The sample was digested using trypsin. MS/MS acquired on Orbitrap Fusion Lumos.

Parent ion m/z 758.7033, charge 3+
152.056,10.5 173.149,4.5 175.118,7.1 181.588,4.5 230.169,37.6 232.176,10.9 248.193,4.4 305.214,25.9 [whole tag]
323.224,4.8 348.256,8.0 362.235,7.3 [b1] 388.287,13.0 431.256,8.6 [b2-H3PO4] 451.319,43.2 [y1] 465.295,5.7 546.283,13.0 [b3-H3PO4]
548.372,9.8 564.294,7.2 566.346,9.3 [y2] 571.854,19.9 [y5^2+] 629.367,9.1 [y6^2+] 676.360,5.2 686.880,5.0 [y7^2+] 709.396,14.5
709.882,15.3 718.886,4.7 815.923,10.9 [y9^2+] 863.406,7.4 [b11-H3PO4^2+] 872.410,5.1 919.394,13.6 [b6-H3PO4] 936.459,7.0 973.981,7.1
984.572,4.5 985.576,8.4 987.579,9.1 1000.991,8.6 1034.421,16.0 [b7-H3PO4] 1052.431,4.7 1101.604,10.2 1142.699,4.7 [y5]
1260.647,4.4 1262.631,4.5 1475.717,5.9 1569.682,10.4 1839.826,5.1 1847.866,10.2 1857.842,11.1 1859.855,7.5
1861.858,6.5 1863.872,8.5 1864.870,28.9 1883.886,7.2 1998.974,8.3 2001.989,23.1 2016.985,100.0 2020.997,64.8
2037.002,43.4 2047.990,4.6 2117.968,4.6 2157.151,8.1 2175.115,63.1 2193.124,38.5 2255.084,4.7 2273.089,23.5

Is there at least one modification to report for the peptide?
Yes - a TMTpro tag on the N-terminus, phosphorylation on S2, a TMTpro tag on K10 and a TMTpro tag on K12.

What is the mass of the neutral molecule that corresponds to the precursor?
2273.088 Da = 3 × (m/z − 1.00728).

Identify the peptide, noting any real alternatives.
* (tmtpro)-GS(ph)DEEDDSGK(tmtpro)DK(tmtpro), probability 0.99

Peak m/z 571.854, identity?
The signal at m/z 571.854 corresponds to y5^2+, namely the last 5 residues (SGKDK), charge 2+.